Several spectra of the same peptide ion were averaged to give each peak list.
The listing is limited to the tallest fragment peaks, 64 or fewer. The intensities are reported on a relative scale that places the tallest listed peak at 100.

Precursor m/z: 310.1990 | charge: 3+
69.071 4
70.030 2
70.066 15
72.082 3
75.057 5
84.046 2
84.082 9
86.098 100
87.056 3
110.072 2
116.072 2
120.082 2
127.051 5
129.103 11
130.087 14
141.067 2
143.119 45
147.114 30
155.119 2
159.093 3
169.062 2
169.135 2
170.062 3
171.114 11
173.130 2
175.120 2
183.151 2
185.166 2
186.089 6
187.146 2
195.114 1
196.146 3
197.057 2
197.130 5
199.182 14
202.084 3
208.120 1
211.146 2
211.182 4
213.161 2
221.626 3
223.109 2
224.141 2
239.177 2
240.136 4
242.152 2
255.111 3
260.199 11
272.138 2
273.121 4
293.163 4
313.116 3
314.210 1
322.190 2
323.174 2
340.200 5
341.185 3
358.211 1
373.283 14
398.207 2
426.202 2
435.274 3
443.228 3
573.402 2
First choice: GIANSILIK (very strong)
PTMs: none; Formula: C42H77N11O12; Monoisotopic mass: 927.5753 Da; Intensity explained: 67%; Bond coverage: 7 of 8; From protein: Enolase (eno, P0A6P9); Position in protein: 334-342; Species: Escherichia coli
Matched peaks:
  84.08 imm. K-NH3
  86.10 imm. L/I
  87.06 imm. N
  129.10 y1-H2O
  130.09 y1-NH3
  143.12 a2
  147.11 y1
  171.11 b2
  186.09 internal-AN
  187.15 y3^2
  202.08 internal-NS
  224.14 b3-H2O
  242.15 b3
  255.11 internal-ANS-H2O
  260.20 y2
  273.12 internal-ANS
  314.21 internal-SIL
  373.28 y3
  426.20 b5-NH3
  443.23 b5
  573.40 y5

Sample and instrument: This sample is of Escherichia coli origin. The fragmentation method was HCD.